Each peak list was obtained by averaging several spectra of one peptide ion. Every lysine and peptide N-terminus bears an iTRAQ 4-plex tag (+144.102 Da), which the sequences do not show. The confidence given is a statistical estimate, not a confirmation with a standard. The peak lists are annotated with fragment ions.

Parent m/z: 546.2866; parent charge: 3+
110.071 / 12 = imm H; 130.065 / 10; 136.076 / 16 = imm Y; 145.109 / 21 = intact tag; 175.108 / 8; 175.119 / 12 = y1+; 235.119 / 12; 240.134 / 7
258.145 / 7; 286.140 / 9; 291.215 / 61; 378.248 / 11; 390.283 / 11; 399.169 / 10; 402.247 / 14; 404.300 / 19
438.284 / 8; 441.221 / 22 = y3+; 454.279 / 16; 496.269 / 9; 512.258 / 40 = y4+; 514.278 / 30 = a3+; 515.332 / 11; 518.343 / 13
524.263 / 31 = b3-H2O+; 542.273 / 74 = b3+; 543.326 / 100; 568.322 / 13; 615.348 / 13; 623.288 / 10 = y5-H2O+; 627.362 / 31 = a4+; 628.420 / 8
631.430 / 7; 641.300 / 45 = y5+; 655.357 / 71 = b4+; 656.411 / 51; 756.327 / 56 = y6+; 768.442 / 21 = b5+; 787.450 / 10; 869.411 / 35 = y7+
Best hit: YSFIILDEAHER 0.99
Chemical formula: C72[13C]3H113N18[15N]O22
Theoretical neutral mass: 1635.8379 Da
Stretches of unproven order: Y1-F3, H10-E11

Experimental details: The analysed material came from Plasmodium falciparum. The fragments were produced by HCD.